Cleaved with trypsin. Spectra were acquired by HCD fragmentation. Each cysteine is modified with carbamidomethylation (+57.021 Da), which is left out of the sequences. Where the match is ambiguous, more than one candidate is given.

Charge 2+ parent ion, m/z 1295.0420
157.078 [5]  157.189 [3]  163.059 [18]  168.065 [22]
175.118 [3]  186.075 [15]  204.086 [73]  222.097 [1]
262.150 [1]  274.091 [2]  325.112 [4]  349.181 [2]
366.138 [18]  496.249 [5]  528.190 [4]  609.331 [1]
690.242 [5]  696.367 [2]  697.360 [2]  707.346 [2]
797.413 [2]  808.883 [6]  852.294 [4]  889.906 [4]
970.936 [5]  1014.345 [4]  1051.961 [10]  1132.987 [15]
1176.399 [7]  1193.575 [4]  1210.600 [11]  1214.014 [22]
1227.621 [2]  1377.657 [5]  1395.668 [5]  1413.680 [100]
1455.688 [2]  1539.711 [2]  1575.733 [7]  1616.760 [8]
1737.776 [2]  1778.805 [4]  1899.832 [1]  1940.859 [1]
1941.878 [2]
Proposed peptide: GELN[Glycan:HexNAc2Hex6]STLFSSR
Estimated probability: 90%
Modifications: an N-glycan of composition HexNAc2Hex6 on N4
Elemental formula: C103H169N17O59
Calculated mass: 2588.0747 Da
Error: -2.0 ppm
Intensity explained: 71%
Bonds covered: 6 of 10
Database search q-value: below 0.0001
Fragment ions:
157.078 [5](?)  157.189 [3](?)  163.059 [18](?)  168.065 [22](HexNAc-2H2O oxonium)
175.118 [3](y1)  186.075 [15](HexNAc-H2O oxonium)  204.086 [73](HexNAc oxonium)  222.097 [1](?)
262.150 [1](y2)  274.091 [2](?)  325.112 [4](?)  349.181 [2](y3)
366.138 [18](HexHexNAc oxonium)  496.249 [5](y4)  528.190 [4](Hex2HexNAc oxonium)  609.331 [1](y5)
690.242 [5](?)  696.367 [2](?)  697.360 [2](?)  707.346 [2](Y1++)
797.413 [2](y7)  808.883 [6](Y2++)  852.294 [4](?)  889.906 [4](Y3++)
970.936 [5](Y4++)  1014.345 [4](?)  1051.961 [10](Y5++)  1132.987 [15](?)
1176.399 [7](?)  1193.575 [4](?)  1210.600 [11](Y0)  1214.014 [22](?)
1227.621 [2](?)  1377.657 [5](?)  1395.668 [5](?)  1413.680 [100](Y1)
1455.688 [2](?)  1539.711 [2](?)  1575.733 [7](?)  1616.760 [8](Y2)
1737.776 [2](?)  1778.805 [4](Y3)  1899.832 [1](?)  1940.859 [1](Y4)
1941.878 [2](Y4 iso1)